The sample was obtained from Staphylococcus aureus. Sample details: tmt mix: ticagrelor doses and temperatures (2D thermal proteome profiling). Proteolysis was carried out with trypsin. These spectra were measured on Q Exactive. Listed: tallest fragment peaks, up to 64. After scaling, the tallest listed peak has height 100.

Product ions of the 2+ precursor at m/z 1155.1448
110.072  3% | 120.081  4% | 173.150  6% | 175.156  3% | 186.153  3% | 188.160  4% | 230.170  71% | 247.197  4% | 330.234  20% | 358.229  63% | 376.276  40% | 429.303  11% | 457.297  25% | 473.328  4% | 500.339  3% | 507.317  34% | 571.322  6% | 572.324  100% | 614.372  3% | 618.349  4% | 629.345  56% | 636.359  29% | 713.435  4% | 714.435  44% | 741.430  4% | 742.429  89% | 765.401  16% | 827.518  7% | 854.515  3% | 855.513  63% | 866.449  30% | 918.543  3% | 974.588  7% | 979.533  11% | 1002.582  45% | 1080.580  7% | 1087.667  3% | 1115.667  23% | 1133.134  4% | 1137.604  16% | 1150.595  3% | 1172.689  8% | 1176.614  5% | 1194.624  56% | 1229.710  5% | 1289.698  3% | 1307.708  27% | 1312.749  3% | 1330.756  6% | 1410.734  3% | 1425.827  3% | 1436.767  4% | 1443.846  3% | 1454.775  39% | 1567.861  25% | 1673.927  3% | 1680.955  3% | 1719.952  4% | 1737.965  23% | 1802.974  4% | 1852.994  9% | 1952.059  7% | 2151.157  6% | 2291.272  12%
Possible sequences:
  [TMT6plex]-QVDGIIFLGGTITEEMK[TMT6plex], very high, 99%
Calculated mass: 2308.2754 Da; Intensity explained: 93%; Bond coverage: 16 of 16; From protein: Catabolite control protein A (ccpA, P67655); Protein's organism: Staphylococcus aureus; Neutral mass: 2308.275 Da; Order not fixed by the main ion series: none
Annotated peaks: imm F (120.081), intact tag (230.170), a1 (330.234), b1 (358.229), y1 (376.276), a2 (429.303), b2 (457.297), y2 (507.317), b3 (572.324), y3-H2O (618.349), b4 (629.345), y3 (636.359), a5 (714.435), b5 (742.429), y4 (765.401), a6 (827.518), b6 (855.513), y5 (866.449), a7 (974.588), y6 (979.533), b7 (1002.582), y7 (1080.580), a8 (1087.667), b8 (1115.667), y8 (1137.604), b9 (1172.689), y9-H2O (1176.614), y9 (1194.624), b10 (1229.710), y10-H2O (1289.698), y10 (1307.708), b11-H2O (1312.749), b11 (1330.756), b12-H2O (1425.827), y11-H2O (1436.767), b12 (1443.846), y11 (1454.775), y12 (1567.861), b14 (1673.927), y13 (1680.955), y14-H2O (1719.952), y14 (1737.965), b15 (1802.974), y15 (1852.994), y16 (1952.059)